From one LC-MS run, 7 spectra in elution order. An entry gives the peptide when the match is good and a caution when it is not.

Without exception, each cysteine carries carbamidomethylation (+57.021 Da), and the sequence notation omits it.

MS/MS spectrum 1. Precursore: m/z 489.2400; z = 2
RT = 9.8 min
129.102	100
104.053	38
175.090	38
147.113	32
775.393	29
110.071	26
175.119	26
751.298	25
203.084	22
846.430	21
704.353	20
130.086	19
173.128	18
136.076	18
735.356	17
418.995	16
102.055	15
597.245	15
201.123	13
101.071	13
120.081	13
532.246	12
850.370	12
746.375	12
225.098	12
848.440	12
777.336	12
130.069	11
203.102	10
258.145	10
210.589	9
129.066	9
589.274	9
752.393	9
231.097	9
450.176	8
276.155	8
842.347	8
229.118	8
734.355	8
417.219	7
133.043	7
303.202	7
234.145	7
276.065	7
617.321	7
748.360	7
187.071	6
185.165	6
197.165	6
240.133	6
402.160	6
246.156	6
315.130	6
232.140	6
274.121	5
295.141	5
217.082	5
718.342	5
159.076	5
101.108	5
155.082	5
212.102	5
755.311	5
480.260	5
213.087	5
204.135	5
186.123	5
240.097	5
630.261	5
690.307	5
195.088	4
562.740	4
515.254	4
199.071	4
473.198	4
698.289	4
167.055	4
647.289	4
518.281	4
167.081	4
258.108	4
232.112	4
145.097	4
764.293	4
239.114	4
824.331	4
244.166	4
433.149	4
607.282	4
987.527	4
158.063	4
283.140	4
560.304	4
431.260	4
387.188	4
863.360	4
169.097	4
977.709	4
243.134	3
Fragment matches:
- y(1)+ +K, 147.113
- y(2)+ +G, 204.135
- y(3)+ +V, 303.202
- y(4)+ +Q, 431.260
- y(5)+ +E, 560.304
- y(6)+ +G, 617.321
- y(7)+ +S, 704.353
- y(8)+ +A, 775.393
- y(9)+ +A, 846.430
- b(2)+ +MA, 203.084
- b(3)+ +A, 274.121
- y(1)-H2O+, 129.102
- y(1)-NH3+, 130.086
- y(2)-H2O+, 186.123
- a(2)+, 175.090
- internal GEQ, 315.130
- internal SGEQ, 402.160
- imm Q, 101.071
- imm K, 101.108
- imm E, 102.055
- imm M, 104.053
Putative peptide: MAASGEQVGK (high, 99%)
Intensity explained: 40% | Order taken from the database: none

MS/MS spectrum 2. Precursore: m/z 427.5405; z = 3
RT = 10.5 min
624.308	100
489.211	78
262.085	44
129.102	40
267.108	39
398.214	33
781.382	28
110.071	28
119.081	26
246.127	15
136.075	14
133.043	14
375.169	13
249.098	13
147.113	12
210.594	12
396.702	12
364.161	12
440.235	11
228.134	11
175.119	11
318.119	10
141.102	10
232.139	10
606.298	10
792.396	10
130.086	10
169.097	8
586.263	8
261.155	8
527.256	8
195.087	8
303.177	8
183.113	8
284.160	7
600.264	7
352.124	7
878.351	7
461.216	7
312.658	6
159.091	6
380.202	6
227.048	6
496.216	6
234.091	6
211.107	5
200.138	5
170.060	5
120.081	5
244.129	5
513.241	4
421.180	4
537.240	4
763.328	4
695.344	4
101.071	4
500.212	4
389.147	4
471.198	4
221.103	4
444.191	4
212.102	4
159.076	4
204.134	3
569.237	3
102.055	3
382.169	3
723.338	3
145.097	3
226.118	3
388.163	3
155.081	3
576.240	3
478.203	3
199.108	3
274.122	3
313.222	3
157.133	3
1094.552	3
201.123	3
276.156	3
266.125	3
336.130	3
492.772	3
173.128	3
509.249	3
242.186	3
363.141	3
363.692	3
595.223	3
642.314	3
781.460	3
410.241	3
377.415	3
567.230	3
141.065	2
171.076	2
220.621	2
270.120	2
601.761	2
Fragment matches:
- y(1)+ +K, 147.113
- y(2)+ +G, 204.134
- y(3)+ +G, 261.155
- y(4)+ +H, 398.214
- y(5)+ +E, 527.256
- y(6)+ +P, 624.308
- y(6)++, 312.658
- y(7)+ +A, 695.344
- y(8)+ +P, 792.396
- y(8)++, 396.702
- b(2)+ +TC, 262.085
- b(3)+ +L, 375.169
- b(4)+ +N, 489.211
- b(5)+ +P, 586.263
- y(1)-H2O+, 129.102
- y(1)-NH3+, 130.086
- y(3)-NH3+, 244.129
- y(4)-H2O+, 380.202
- y(5)-H2O+, 509.249
- y(6)-H2O+, 606.298
- b(4)-H2O+, 471.198
- b(5)-NH3+, 569.237
- a(2)+, 234.091
- a(4)+, 461.216
- internal PA-CO, 141.102
- internal PA, 169.097
- internal HG, 195.087
- internal LN-CO, 200.138
- internal NP, 212.102
- internal LN, 228.134
- internal CL-CO, 246.127
- internal EH-H2O, 249.098
- internal EH, 267.108
- internal CL, 274.122
- internal PEH, 364.161
- internal CLN, 388.163
- internal PEHG, 421.180
- internal PEHGG, 478.203
- imm E, 102.055
- imm H, 110.071
- imm C(cam), 133.043
Putative peptide: TCLNPAPEHGGK (medium, 75%)

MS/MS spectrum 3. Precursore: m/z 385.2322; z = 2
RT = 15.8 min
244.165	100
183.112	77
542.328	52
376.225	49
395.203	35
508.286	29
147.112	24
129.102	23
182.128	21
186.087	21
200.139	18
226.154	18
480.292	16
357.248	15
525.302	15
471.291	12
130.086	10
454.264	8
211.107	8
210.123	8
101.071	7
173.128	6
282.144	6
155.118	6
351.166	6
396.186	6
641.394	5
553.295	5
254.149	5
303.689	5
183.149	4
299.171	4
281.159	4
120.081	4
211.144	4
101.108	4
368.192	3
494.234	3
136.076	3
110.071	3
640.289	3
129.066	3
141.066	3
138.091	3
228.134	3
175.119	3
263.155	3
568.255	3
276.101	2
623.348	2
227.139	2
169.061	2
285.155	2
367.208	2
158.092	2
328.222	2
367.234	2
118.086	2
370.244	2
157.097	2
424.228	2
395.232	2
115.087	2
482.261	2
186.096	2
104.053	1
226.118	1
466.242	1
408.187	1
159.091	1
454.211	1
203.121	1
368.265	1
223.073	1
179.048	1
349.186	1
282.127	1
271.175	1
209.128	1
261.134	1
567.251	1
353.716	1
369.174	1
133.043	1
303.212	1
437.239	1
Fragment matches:
- y(1)+ +K, 147.112
- y(2)+ +P, 244.165
- y(3)+ +L, 357.248
- y(4)+ +N, 471.291
- y(5)+ +A, 542.328
- y(6)+ +V, 641.394
- b(2)+ +QV, 228.134
- b(3)+ +A, 299.171
- b(6)+ +NLP, 623.348
- y(1)-H2O+, 129.102
- y(1)-NH3+, 130.086
- y(2)-H2O+, 226.154
- y(2)-NH3+, 227.139
- y(4)-NH3+, 454.264
- y(5)-NH3+, 525.302
- y(5)-NH3++, 263.155
- b(2)-H2O+, 210.123
- b(2)-NH3+, 211.107
- b(3)-H2O+, 281.159
- b(3)-NH3+, 282.144
- b(4)-H2O+, 395.203
- b(4)-NH3+, 396.186
- b(5)-H2O+, 508.286
- a(1)+, 101.071
- a(2)+, 200.139
- a(3)+, 271.175
- prec-H2O++, 376.225
- internal AN-CO, 158.092
- internal LP-CO, 183.149
- internal AN, 186.087
- internal LP, 211.144
- internal VAN, 285.155
- imm K, 101.108
Putative peptide: QVANLPK (high, 99%)
Intensity explained: 69% | Order taken from the database: none

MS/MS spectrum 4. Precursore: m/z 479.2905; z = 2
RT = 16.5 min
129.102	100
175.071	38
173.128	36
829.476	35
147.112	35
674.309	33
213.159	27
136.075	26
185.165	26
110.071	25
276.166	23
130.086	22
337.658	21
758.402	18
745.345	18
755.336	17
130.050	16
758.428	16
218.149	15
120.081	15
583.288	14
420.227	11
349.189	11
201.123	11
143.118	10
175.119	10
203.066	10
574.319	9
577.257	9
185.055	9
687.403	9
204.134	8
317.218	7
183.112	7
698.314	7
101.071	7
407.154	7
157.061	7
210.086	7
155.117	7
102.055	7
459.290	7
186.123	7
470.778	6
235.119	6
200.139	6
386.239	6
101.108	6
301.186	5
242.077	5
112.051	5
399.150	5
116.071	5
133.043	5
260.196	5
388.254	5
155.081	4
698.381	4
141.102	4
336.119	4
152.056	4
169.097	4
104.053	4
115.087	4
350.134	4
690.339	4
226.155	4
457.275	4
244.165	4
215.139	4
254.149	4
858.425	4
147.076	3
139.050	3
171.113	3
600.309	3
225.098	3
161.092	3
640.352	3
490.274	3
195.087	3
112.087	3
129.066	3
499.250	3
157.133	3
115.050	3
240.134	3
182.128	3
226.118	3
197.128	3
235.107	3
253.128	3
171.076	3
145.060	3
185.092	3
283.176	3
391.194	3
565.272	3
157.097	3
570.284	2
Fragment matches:
- y(1)+ +K, 147.112
- y(2)+ +L, 260.196
- y(3)+ +G, 317.218
- y(4)+ +A, 388.254
- y(5)+ +A, 459.290
- y(6)+ +D, 574.319
- y(7)+ +L, 687.403
- y(9)+ +AA, 829.476
- b(2)+ +KA, 200.139
- b(8)+, 698.381
- y(1)-H2O+, 129.102
- y(1)-NH3+, 130.086
- b(2)-H2O+, 182.128
- b(2)-NH3+, 183.112
- b(3)-NH3+, 254.149
- a(1)+, 101.108
- prec-NH3++, 470.778
Putative peptide: KAALDAAGLK (high, 99%)
Intensity explained: 27% | Order taken from the database: none

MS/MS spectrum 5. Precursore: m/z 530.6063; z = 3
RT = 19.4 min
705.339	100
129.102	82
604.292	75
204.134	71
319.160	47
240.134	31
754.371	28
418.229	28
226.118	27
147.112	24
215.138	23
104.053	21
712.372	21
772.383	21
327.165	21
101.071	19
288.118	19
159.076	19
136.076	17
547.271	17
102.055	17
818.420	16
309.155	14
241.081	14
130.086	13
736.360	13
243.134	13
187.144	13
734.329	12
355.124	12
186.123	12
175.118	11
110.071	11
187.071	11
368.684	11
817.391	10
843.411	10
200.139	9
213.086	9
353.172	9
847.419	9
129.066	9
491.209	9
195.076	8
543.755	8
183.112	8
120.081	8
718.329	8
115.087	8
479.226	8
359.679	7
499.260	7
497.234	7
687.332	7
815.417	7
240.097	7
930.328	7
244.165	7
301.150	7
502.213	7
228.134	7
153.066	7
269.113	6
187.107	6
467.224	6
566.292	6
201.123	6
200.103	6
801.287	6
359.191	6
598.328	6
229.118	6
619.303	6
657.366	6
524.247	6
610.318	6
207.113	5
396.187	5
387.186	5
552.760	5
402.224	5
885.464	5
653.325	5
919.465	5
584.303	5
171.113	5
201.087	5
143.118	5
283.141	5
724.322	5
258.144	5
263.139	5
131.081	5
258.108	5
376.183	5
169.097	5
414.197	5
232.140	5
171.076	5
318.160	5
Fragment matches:
- y(1)+ +K, 147.112
- y(2)+ +G, 204.134
- y(3)+ +N[+0.9840], 319.160
- y(4)+ +V, 418.229
- y(5)+ +E, 547.271
- y(6)+ +G, 604.292
- y(7)+ +T, 705.339
- y(7)++, 353.172
- y(8)+ +I, 818.420
- y(9)+ +T, 919.465
- b(2)+ +EK, 258.144
- b(5)+ +PQT, 584.303
- b(7)+ +ST, 772.383
- b(8)+ +I, 885.464
- y(1)-H2O+, 129.102
- y(1)-NH3+, 130.086
- y(2)-H2O+, 186.123
- y(2)-NH3+, 187.107
- y(3)-H2O+, 301.150
- y(7)-H2O+, 687.332
- b(2)-H2O+, 240.134
- b(3)-H2O++, 169.097
- b(5)-H2O+, 566.292
- b(6)-H2O+, 653.325
- b(6)-H2O++, 327.165
- b(7)-H2O+, 754.371
- a(1)+, 102.055
- internal TG-CO, 131.081
- internal TG, 159.076
- internal GE, 187.071
- internal TI-CO, 187.144
- internal EV-CO, 201.123
- internal TI, 215.138
- internal PQ, 226.118
- internal EV, 229.118
- internal TGE, 288.118
- internal TGEV, 387.186
- internal PQTS, 414.197
- imm Q, 101.071
Putative peptide: EKPQTSTITGEVN[+0.9840]GK (high, 99%)
Intensity explained: 62% | Order taken from the database: E1-K2, P3-T5

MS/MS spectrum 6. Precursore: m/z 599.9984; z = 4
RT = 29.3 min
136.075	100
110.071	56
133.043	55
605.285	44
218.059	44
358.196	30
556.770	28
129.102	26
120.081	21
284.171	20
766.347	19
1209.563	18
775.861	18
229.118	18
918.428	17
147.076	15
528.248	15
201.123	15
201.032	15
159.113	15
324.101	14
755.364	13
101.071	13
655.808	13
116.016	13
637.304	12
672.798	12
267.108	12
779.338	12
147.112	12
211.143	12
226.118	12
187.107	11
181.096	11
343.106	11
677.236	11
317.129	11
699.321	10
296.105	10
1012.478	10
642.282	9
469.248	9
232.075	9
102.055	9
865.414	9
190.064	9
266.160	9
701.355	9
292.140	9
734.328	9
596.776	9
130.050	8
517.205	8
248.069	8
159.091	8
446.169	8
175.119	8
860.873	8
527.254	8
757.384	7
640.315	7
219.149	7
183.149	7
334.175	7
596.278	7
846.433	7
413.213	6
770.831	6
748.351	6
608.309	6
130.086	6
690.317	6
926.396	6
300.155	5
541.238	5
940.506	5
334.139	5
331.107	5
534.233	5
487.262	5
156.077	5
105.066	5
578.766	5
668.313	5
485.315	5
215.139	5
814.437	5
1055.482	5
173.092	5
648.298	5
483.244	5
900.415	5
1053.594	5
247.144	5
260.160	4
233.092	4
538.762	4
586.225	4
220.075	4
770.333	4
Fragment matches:
- y(1)+ +K, 147.112
- y(2)+ +H, 284.171
- y(3)+ +E, 413.213
- y(4)+ +N, 527.254
- y(5)+ +N[+0.9840], 642.282
- y(6)+ +L, 755.364
- y(7)+ +Y, 918.428
- y(8)+ +H, 1055.482
- y(8)++, 528.248
- y(10)+ +PG, 1209.563
- y(10)++, 605.285
- y(11)++ +T, 655.808
- y(12)++ +S, 699.321
- y(13)++ +C, 779.338
- y(14)++ +Y, 860.873
- b(2)+ +GC, 218.059
- b(3)+ +V, 317.129
- b(4)+ +E, 446.169
- b(5)+ +A, 517.205
- b(6)+ +C, 677.236
- y(1)-H2O+, 129.102
- y(1)-NH3+, 130.086
- y(2)-H2O+, 266.160
- y(7)-H2O+, 900.415
- y(10)-H2O++, 596.278
- y(10)-NH3++, 596.776
- y(12)-H2O++, 690.317
- y(13)-H2O++, 770.333
- y(13)-NH3++, 770.831
- a(2)+, 190.064
- internal VE-CO, 201.123
- internal CS-CO, 220.075
- internal VE, 229.118
- internal AC, 232.075
- internal CS, 248.069
- internal EH, 267.108
- internal PGH, 292.140
- internal CY-CO, 296.105
- internal VEA, 300.155
- internal CY, 324.101
- imm E, 102.055
- imm H, 110.071
- imm C(cam), 133.043
- imm Y, 136.075
Putative peptide: GCVEACYCSTPGHYLN[+0.9840]NEHK (fairly high, 90%); alternatively GCVEACYCSTPGHYLNN[+0.9840]EHK (very low, 5%)
Intensity explained: 58% | Order taken from the database: G1-C2, P11-G12

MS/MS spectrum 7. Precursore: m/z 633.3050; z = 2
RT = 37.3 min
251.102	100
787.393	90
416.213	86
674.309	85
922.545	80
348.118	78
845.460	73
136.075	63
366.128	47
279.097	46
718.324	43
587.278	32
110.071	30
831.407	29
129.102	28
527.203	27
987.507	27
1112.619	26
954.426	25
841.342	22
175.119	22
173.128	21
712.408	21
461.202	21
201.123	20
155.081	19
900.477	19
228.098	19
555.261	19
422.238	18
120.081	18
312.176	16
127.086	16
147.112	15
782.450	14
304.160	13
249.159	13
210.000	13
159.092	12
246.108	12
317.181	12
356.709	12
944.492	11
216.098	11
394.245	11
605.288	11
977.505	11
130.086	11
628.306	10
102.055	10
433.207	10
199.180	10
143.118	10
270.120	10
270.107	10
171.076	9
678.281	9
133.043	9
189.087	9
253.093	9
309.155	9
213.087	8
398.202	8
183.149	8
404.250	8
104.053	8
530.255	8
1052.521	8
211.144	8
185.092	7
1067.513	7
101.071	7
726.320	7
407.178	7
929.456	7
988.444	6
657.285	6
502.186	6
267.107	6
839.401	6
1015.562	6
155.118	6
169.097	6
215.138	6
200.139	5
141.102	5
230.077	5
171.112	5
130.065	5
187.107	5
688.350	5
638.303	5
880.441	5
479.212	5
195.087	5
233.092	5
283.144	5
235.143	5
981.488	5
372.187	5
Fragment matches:
- y(1)+ +K, 147.112
- y(4)+ +PGD, 416.213
- y(5)+ +N, 530.255
- y(6)+ +G, 587.278
- y(7)+ +S, 674.309
- y(8)+ +I, 787.393
- y(9)+ +I, 900.477
- y(10)+ +S, 987.507
- b(2)+ +DY, 279.097
- b(3)+ +S, 366.128
- b(4)+ +I, 479.212
- y(1)-H2O+, 129.102
- y(1)-NH3+, 130.086
- y(4)-H2O+, 398.202
- y(7)-NH3+, 657.285
- b(3)-H2O+, 348.118
- b(4)-H2O+, 461.202
- a(2)+, 251.102
- internal PG-CO, 127.086
- internal PG, 155.081
- internal SI-CO, 173.128
- internal SI, 201.123
- internal PGD, 270.107
- internal ISGN, 372.187
- imm Y, 136.075
Putative peptide: DYSIISGNPGDK (high, 99%)
Intensity explained: 47% | Order taken from the database: D1-Y2, P9-D11

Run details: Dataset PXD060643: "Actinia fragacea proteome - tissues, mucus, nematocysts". The specimen is from Actinia fragacea. The sample: extract: SDT buffer protein extract, trypsin digest. Proteolysis: trypsin. The measurements were made on Q Exactive HF.